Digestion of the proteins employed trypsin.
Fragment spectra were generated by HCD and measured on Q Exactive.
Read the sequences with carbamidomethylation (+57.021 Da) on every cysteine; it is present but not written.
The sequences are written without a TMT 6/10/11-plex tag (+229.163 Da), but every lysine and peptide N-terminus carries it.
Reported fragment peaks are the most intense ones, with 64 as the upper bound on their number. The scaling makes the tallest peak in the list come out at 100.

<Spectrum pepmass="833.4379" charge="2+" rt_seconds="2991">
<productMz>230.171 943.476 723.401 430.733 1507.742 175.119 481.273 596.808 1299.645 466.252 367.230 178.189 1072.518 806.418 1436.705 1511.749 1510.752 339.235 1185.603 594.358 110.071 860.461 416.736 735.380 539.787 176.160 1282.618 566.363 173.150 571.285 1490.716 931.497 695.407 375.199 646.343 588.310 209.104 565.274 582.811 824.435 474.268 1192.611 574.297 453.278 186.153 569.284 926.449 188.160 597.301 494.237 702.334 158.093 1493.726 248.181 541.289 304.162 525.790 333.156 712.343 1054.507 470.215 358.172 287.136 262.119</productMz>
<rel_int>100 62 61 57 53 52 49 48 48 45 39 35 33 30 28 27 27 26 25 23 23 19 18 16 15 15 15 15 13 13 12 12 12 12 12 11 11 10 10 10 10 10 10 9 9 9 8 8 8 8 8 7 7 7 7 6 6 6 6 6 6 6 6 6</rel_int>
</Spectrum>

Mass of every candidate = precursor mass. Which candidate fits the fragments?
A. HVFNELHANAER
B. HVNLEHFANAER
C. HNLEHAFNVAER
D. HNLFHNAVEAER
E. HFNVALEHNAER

The answer is C. How many b and y ions does each candidate match? 6 for A, 6 for B, 22 for C, 10 for D and 6 for E.

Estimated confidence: near certain
Peaks accounted for:
110.071 immonium H
158.093 y1-17
175.119 y1
209.104 int(HA)
230.171 tag ion
262.119 int(FN)
287.136 y2-17
304.162 y2
333.156 int(AFN)
339.235 a1
358.172 y3-17
367.230 b1
375.199 y3
453.278 a2
466.252 b6^2
470.215 int(HAFN)
474.268 y4
481.273 b2
494.237 int(NLEH)
539.787 b7^2
566.363 a3
571.285 y5-17
588.310 y5
594.358 b3
596.808 b8^2
646.343 b9^2
695.407 a4
723.401 b4
735.380 y6
806.418 y7
824.435 precursor-18^2
860.461 b5
926.449 y8-17
931.497 b6
943.476 y8
1054.507 y9-18
1072.518 y9
1185.603 y10
1192.611 b8
1282.618 y11-17
1299.645 y11